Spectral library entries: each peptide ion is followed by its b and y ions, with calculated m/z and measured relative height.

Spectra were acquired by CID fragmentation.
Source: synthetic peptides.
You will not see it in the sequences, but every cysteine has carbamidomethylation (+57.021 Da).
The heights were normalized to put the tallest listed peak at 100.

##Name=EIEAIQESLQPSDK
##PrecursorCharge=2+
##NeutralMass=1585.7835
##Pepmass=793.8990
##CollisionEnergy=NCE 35
m/z (Th)	intensity	Annotation
1440.685	2	b13
1344.664	4	y12
1325.658	2	b12
1215.622	8	y11
1144.584	9	y10
1141.573	65	b10
1031.500	34	y9
1013.515	22	b9
903.442	17	y8
900.431	7	b8
813.399	7	b7
774.399	17	y7
729.378	10	y13^2+
687.367	12	y6
684.356	7	b6
672.836	7	y12^2+
574.283	19	y5
572.796	2	y10^2+
556.298	13	b5
446.225	100	y4
443.214	6	b4
372.177	2	b3
349.172	3	y3
262.140	2	y2

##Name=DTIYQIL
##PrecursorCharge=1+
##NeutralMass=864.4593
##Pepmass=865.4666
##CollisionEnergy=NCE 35
m/z (Th)	intensity	Annotation
734.372	100	b6
649.392	2	y5
621.288	18	b5
536.308	6	y4
493.229	5	b4
373.245	2	y3
330.166	2	b3

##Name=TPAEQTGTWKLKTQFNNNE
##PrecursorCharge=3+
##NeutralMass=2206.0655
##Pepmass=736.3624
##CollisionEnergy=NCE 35
m/z (Th)	intensity	Annotation
1341.716	2	b12
1235.638	2	y10
1213.621	6	b11
1107.543	12	y9
1100.537	6	b10
1053.516	13	y18^2+
1030.513	54	b18^2+
1004.990	100	y17^2+
994.459	15	y8
973.492	67	b17^2+
972.442	17	b9
969.471	43	y16^2+
916.471	47	b16^2+
904.950	37	y15^2+
866.364	23	y7
859.449	38	b15^2+
840.921	30	y14^2+
790.397	20	y13^2+
786.363	22	b8
785.915	22	b14^2+
765.316	4	y6
761.886	4	y12^2+
721.886	42	b13^2+
711.362	9	y11^2+
685.315	21	b7
671.362	39	b12^2+
637.258	21	y5
628.294	14	b6
618.323	7	y10^2+
607.314	21	b11^2+
554.275	2	y9^2+
550.772	4	b10^2+
527.246	10	b5
497.733	3	y8^2+
490.189	10	y4
399.187	12	b4
376.146	5	y3
270.145	7	b3
262.103	7	y2

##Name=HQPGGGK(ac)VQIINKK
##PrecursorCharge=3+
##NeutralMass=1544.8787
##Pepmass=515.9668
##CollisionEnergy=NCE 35
m/z (Th)	intensity	Annotation
931.474	1	b9
842.546	3	y7
803.416	3	b8
743.477	7	y6
704.917	6	y13^2+
704.347	13	b7
640.888	100	y12^2+
615.419	5	y5
592.362	4	y11^2+
563.851	1	y10^2+
506.829	2	y8^2+
502.335	5	y4
466.241	3	b9^2+
421.777	2	y7^2+
402.212	3	b8^2+
389.251	2	y3
372.242	1	y6^2+
363.178	3	b3
352.677	4	b7^2+
266.125	16	b2

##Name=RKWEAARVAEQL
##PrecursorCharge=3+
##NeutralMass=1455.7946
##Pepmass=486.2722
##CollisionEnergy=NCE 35
m/z (Th)	intensity	Annotation
663.357	100	b11^2+
600.325	20	b4
599.328	20	b10^2+
534.807	14	b9^2+
499.288	2	b8^2+
471.283	2	b3
449.754	3	b7^2+
371.703	2	b6^2+
336.185	1	b5^2+
300.666	2	b4^2+
260.160	1	y2

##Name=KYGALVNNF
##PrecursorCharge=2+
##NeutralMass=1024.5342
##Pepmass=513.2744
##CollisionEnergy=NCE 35
m/z (Th)	intensity	Annotation
897.446	1	y8
860.462	38	b8
746.420	26	b7
734.383	9	y7
677.362	3	y6
632.377	100	b6
606.325	16	y5
533.308	43	b5
493.241	31	y4
430.735	43	b8^2+
420.224	26	b4
394.172	63	y3
373.713	2	b7^2+
349.187	3	b3
292.166	7	b2
280.129	16	y2
166.086	12	y1

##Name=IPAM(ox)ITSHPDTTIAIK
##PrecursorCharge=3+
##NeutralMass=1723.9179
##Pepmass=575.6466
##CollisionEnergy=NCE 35
m/z (Th)	intensity	Annotation
964.492	4	b9
867.439	39	b8
858.493	74	y8
806.424	100	y15^2+
761.440	13	y7
757.898	78	y14^2+
733.371	17	b14^2+
730.380	4	b7
722.379	22	y13^2+
648.862	17	y12^2+
646.413	17	y6
641.311	4	b12^2+
592.320	9	y11^2+
545.366	4	y5
542.301	9	b5
540.263	13	b10^2+
498.280	4	y9^2+
434.223	26	b8^2+
429.750	91	y8^2+
429.217	4	b4